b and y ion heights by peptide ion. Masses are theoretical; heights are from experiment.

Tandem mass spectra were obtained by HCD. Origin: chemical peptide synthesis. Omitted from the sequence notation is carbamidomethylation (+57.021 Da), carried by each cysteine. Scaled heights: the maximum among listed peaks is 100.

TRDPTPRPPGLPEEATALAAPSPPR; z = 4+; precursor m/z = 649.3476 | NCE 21
m/z = 272.172 abundance = 0.7 annotation = y2
m/z = 277.158 abundance = 22.3 annotation = y5++
m/z = 312.677 abundance = 4.9 annotation = y6++
m/z = 369.224 abundance = 4.3 annotation = y3
m/z = 373.183 abundance = 3.0 annotation = b3
m/z = 404.737 abundance = 1.8 annotation = y8++
m/z = 456.257 abundance = 2.7 annotation = y4
m/z = 515.267 abundance = 1.3 annotation = b14+++
m/z = 538.946 abundance = 2.2 annotation = b15+++
m/z = 553.309 abundance = 100.0 annotation = y5
m/z = 572.629 abundance = 9.8 annotation = b16+++
m/z = 594.828 abundance = 4.4 annotation = b11++
m/z = 596.308 abundance = 13.8 annotation = b17+++
m/z = 624.346 abundance = 29.1 annotation = y6
m/z = 634.002 abundance = 43.9 annotation = b18+++
m/z = 657.681 abundance = 48.4 annotation = b19+++
m/z = 675.369 abundance = 1.6 annotation = y20+++
m/z = 681.360 abundance = 8.4 annotation = b20+++
m/z = 695.383 abundance = 27.5 annotation = y7
m/z = 707.875 abundance = 3.2 annotation = b13++
m/z = 772.397 abundance = 4.5 annotation = b14++
m/z = 807.915 abundance = 6.9 annotation = b15++
m/z = 858.439 abundance = 8.9 annotation = b16++
m/z = 879.505 abundance = 1.6 annotation = y9
m/z = 893.958 abundance = 54.0 annotation = b17++
m/z = 950.500 abundance = 13.3 annotation = b18++
m/z = 986.018 abundance = 10.2 annotation = b19++
m/z = 1021.537 abundance = 13.5 annotation = b20++

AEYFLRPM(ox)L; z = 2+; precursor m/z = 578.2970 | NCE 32
m/z = 132.102 abundance = 1.9 annotation = y1
m/z = 201.087 abundance = 65.9 annotation = b2
m/z = 279.137 abundance = 3.5 annotation = y2
m/z = 364.150 abundance = 21.8 annotation = b3
m/z = 376.190 abundance = 33.0 annotation = y3
m/z = 396.725 abundance = 2.4 annotation = y6++
m/z = 478.257 abundance = 2.4 annotation = y7++
m/z = 511.219 abundance = 3.4 annotation = b4
m/z = 532.291 abundance = 43.1 annotation = y4
m/z = 645.375 abundance = 98.5 annotation = y5
m/z = 780.404 abundance = 16.5 annotation = b6
m/z = 792.444 abundance = 100.0 annotation = y6
m/z = 955.507 abundance = 90.0 annotation = y7
m/z = 1084.550 abundance = 3.0 annotation = y8

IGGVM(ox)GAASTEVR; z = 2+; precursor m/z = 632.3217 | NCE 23
m/z = 171.113 abundance = 5.6 annotation = b2
m/z = 175.119 abundance = 11.2 annotation = y1
m/z = 228.134 abundance = 22.8 annotation = b3
m/z = 274.187 abundance = 22.1 annotation = y2
m/z = 327.203 abundance = 35.1 annotation = b4
m/z = 403.230 abundance = 6.7 annotation = y3
m/z = 469.224 abundance = 43.9 annotation = y9++
m/z = 474.238 abundance = 28.0 annotation = b5
m/z = 504.278 abundance = 13.2 annotation = y4
m/z = 518.758 abundance = 20.6 annotation = y10++
m/z = 531.260 abundance = 4.1 annotation = b6
m/z = 547.269 abundance = 25.8 annotation = y11++
m/z = 575.780 abundance = 45.3 annotation = y12++
m/z = 591.310 abundance = 44.1 annotation = y5
m/z = 602.297 abundance = 14.5 annotation = b7
m/z = 662.347 abundance = 65.1 annotation = y6
m/z = 673.334 abundance = 9.8 annotation = b8
m/z = 733.384 abundance = 19.1 annotation = y7
m/z = 760.366 abundance = 2.1 annotation = b9
m/z = 790.405 abundance = 100.0 annotation = y8
m/z = 861.413 abundance = 0.7 annotation = b10
m/z = 937.441 abundance = 73.5 annotation = y9
m/z = 990.456 abundance = 3.2 annotation = b11
m/z = 1036.509 abundance = 1.5 annotation = y10
m/z = 1089.525 abundance = 2.3 annotation = b12
m/z = 1093.531 abundance = 3.8 annotation = y11
m/z = 1150.552 abundance = 7.9 annotation = y12

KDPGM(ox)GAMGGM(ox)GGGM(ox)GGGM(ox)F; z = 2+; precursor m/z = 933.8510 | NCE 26
m/z = 244.129 abundance = 57.6 annotation = b2
m/z = 313.122 abundance = 32.2 annotation = y2
m/z = 370.143 abundance = 18.5 annotation = y3
m/z = 427.165 abundance = 7.8 annotation = y4
m/z = 484.186 abundance = 33.4 annotation = y5
m/z = 545.239 abundance = 19.5 annotation = b5
m/z = 673.297 abundance = 31.1 annotation = b7
m/z = 688.243 abundance = 17.6 annotation = y7
m/z = 745.264 abundance = 20.0 annotation = y8
m/z = 749.283 abundance = 11.3 annotation = b17++
m/z = 777.794 abundance = 36.5 annotation = b18++
m/z = 802.286 abundance = 41.9 annotation = y9
m/z = 804.338 abundance = 9.6 annotation = b8
m/z = 851.312 abundance = 100.0 annotation = b19++
m/z = 1063.364 abundance = 9.0 annotation = y12
m/z = 1065.416 abundance = 44.6 annotation = b11
m/z = 1122.438 abundance = 10.6 annotation = b12
m/z = 1383.516 abundance = 12.1 annotation = b15

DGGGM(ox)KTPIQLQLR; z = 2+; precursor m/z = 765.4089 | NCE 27
m/z = 175.119 abundance = 6.5 annotation = y1
m/z = 287.099 abundance = 5.4 annotation = b4
m/z = 288.203 abundance = 3.0 annotation = y2
m/z = 416.262 abundance = 5.4 annotation = y3
m/z = 434.134 abundance = 13.7 annotation = b5
m/z = 529.346 abundance = 5.6 annotation = y4
m/z = 548.846 abundance = 2.9 annotation = y9++
m/z = 562.229 abundance = 13.0 annotation = b6
m/z = 622.363 abundance = 4.4 annotation = y10++
m/z = 650.874 abundance = 4.0 annotation = y11++
m/z = 657.404 abundance = 8.8 annotation = y5
m/z = 663.277 abundance = 34.6 annotation = b7
m/z = 679.385 abundance = 8.2 annotation = y12++
m/z = 707.895 abundance = 52.0 annotation = y13++
m/z = 867.541 abundance = 100.0 annotation = y7
m/z = 873.413 abundance = 4.4 annotation = b9
m/z = 968.589 abundance = 45.5 annotation = y8
m/z = 1001.472 abundance = 2.7 annotation = b10
m/z = 1096.684 abundance = 11.5 annotation = y9
m/z = 1114.556 abundance = 2.5 annotation = b11

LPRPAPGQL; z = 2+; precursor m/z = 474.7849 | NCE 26
m/z = 132.102 abundance = 20.7 annotation = y1
m/z = 211.144 abundance = 2.7 annotation = b2
m/z = 260.160 abundance = 8.7 annotation = y2
m/z = 268.171 abundance = 1.4 annotation = b5++
m/z = 316.698 abundance = 4.4 annotation = b6++
m/z = 317.182 abundance = 2.0 annotation = y3
m/z = 345.208 abundance = 10.2 annotation = b7++
m/z = 367.245 abundance = 14.9 annotation = b3
m/z = 409.238 abundance = 69.5 annotation = b8++
m/z = 414.235 abundance = 34.4 annotation = y4
m/z = 418.243 abundance = 15.8 annotation = y8++
m/z = 464.298 abundance = 1.1 annotation = b4
m/z = 485.272 abundance = 0.5 annotation = y5
m/z = 535.335 abundance = 100.0 annotation = b5
m/z = 582.325 abundance = 6.4 annotation = y6
m/z = 632.388 abundance = 2.7 annotation = b6
m/z = 689.409 abundance = 52.4 annotation = b7
m/z = 738.426 abundance = 5.9 annotation = y7
m/z = 817.468 abundance = 52.4 annotation = b8
m/z = 835.478 abundance = 17.0 annotation = y8

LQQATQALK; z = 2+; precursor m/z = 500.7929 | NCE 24
m/z = 147.113 abundance = 21.3 annotation = y1
m/z = 242.150 abundance = 70.3 annotation = b2
m/z = 260.197 abundance = 5.5 annotation = y2
m/z = 331.234 abundance = 5.3 annotation = y3
m/z = 370.208 abundance = 9.9 annotation = b3
m/z = 444.251 abundance = 20.2 annotation = y8++
m/z = 560.340 abundance = 14.3 annotation = y5
m/z = 631.377 abundance = 23.5 annotation = y6
m/z = 759.436 abundance = 100.0 annotation = y7